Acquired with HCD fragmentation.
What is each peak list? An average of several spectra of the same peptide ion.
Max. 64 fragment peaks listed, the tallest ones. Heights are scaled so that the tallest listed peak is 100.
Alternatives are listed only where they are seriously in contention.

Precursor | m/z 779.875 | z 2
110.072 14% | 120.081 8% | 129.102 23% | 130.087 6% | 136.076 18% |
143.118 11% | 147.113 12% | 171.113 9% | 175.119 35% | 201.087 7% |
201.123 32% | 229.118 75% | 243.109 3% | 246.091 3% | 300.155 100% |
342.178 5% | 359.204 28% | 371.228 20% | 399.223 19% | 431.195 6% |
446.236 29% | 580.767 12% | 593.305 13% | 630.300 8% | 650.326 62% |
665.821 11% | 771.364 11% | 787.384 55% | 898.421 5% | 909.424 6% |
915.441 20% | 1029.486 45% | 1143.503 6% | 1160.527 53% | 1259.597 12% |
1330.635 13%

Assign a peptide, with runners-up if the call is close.
VEAVMNQHGFSPSR
Probability correct: 99%
Runners-up: -

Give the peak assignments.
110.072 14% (immonium H) | 120.081 8% (immonium F) | 129.102 23% (?) | 130.087 6% (?) | 136.076 18% (?) |
143.118 11% (internal AV-CO) | 147.113 12% (?) | 171.113 9% (internal AV) | 175.119 35% (y1) | 201.087 7% (internal EA) |
201.123 32% (a2) | 229.118 75% (b2) | 243.109 3% (internal NQ) | 246.091 3% (internal MN) | 300.155 100% (b3) |
342.178 5% (y3-NH3) | 359.204 28% (y3) | 371.228 20% (a4) | 399.223 19% (b4) | 431.195 6% (internal EAVM) |
446.236 29% (y4) | 580.767 12% (y10++) | 593.305 13% (y5) | 630.300 8% (y11++) | 650.326 62% (y6) |
665.821 11% (y12++) | 771.364 11% (p-NH3++) | 787.384 55% (y7) | 898.421 5% (y8-NH3) | 909.424 6% (b8) |
915.441 20% (y8) | 1029.486 45% (y9) | 1143.503 6% (y10-NH3) | 1160.527 53% (y10) | 1259.597 12% (y11) |
1330.635 13% (y12)

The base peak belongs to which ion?
mz=300.155; ion=b3; description=the first 3 residues (VEA), charge 1+

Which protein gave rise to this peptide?
HTH-type transcriptional regulator TreR (treR, P36673), residues 39 to 52.

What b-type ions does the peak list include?
b2, b3, b4 and b8.